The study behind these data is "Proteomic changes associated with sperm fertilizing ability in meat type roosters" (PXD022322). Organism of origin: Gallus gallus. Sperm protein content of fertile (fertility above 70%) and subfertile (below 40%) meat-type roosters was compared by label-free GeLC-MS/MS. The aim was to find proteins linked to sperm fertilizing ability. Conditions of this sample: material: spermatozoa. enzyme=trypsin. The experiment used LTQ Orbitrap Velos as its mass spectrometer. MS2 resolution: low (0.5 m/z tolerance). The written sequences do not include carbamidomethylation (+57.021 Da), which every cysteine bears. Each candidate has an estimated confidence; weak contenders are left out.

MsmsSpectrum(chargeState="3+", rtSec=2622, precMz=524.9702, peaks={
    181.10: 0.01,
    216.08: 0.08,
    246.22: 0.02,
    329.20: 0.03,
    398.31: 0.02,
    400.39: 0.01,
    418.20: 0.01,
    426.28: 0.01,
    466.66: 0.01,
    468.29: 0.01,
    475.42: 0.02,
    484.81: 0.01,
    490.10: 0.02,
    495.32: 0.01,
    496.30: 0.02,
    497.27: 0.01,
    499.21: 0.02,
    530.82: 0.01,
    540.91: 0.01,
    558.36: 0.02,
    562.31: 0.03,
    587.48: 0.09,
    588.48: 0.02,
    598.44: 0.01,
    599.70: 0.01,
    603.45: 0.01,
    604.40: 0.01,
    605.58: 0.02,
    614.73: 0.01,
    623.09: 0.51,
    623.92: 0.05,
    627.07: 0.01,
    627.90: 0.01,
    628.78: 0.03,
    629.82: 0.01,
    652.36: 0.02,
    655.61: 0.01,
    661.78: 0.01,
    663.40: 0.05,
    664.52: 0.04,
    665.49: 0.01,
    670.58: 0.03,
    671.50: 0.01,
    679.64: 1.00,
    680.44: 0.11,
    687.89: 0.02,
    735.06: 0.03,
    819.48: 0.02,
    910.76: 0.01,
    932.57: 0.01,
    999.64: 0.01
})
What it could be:
1) SQIALKLGVTSNDVK (firm)
Mods: none; Molecular formula: C68H121N19O23; Theoretical neutral mass: 1571.8883 Da; Error: +0.3 ppm; Explained intensity: 71%; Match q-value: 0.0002; Protein's organism: Gallus gallus; Observed mass: 1571.889 Da; Order not shown by the fragments: S1-Q2, L5-L7, G8-V9, S11-D13, V14-K15
Ion assignments: {"b2": 216.08, "y2": 246.22, "b3": 329.20, "y5": 562.31, "y11(2+)": 587.48, "y12(2+)": 623.09, "y6": 663.40, "y13-H2O(2+)": 670.58, "y13(2+)": 679.64, "y8": 819.48}